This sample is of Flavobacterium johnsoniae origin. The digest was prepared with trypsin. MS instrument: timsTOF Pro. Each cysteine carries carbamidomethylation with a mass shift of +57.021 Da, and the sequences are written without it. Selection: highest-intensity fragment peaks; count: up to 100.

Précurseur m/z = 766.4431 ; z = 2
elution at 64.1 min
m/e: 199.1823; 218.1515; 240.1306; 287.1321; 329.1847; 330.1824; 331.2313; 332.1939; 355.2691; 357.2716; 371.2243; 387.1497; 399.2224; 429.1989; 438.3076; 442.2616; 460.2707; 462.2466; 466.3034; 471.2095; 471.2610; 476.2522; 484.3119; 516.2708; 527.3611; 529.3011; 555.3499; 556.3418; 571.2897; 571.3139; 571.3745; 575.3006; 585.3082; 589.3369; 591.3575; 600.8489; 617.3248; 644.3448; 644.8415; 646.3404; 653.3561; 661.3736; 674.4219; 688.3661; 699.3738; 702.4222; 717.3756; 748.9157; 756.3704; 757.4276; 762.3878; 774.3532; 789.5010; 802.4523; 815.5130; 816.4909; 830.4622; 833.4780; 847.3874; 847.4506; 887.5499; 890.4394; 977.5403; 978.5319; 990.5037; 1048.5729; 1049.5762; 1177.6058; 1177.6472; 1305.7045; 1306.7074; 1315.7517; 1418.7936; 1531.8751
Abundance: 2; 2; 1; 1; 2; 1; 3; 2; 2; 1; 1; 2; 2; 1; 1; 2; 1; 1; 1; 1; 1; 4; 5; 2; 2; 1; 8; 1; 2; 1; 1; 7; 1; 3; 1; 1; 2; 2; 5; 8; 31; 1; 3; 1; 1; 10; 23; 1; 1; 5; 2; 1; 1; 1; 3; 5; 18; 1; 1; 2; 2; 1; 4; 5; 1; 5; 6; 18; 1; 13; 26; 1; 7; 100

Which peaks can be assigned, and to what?
218.1515 (y2), 331.2313 (y3), 460.2707 (y4), 575.3006 (y5), 646.3404 (y6), 717.3756 (y7), 830.4622 (y8), 977.5403 (y9), 1048.5729 (y10), 1177.6058 (y11), 1305.7045 (y12), 653.3561 (y12++), 1418.7936 (y13), 355.2691 (b3), 484.3119 (b4), 555.3499 (b5), 702.4222 (b6), 815.5130 (b7), 442.2616 (y4-H2O), 699.3738 (y7-H2O), 516.2708 (y10-NH3++), 644.3448 (y12-H2O++), 644.8415 (y12-NH3++), 466.3034 (b4-H2O), 199.1823 (a2), 674.4219 (a6), 757.4276 (precursor-H2O++), 1531.8751 (precursor), 329.1847 (internal KEA), 332.1939 (internal AFI), 387.1497 (internal AADE), 429.1989 (internal ADEL), 476.2522 (internal KEAF), 1049.5762 (y10 isotope)

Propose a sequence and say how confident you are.
1) IIKEAFIAADELAK (confidence 0.99)

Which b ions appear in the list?
b3, b4, b5, b6 and b7.

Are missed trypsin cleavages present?
1, located after K3.

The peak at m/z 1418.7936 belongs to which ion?
The signal at m/z 1418.7936 is annotated y13: the last 13 residues (IKEAFIAADELAK), charge 1+.